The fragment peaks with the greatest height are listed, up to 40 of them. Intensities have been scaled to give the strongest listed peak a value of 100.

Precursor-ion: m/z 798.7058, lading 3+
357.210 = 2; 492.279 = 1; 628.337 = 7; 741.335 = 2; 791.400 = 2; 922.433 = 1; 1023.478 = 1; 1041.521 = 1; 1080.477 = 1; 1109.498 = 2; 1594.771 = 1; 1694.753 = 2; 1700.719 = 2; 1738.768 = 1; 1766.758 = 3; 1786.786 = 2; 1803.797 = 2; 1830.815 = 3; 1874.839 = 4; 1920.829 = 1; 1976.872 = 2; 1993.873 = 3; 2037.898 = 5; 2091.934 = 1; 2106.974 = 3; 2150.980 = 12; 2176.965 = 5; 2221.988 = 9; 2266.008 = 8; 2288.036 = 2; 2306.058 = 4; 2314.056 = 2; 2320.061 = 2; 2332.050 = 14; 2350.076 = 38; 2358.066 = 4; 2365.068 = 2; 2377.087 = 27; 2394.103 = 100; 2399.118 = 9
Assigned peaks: none made
Best match: unknown
Measured neutral mass: 2393.096 Da

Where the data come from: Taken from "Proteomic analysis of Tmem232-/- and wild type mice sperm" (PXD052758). Sample source (organism): Mus musculus. The sample: material: sperm from caudal epididymis; time: 8 weeks old; multiplexed genotypes: Tmem232 knockout and wild type. Enzymatic digestion was performed using trypsin. Analysis was carried out on timsTOF Pro. Where isotope peaks gave a fragment's charge, it was converted to its singly charged m/z.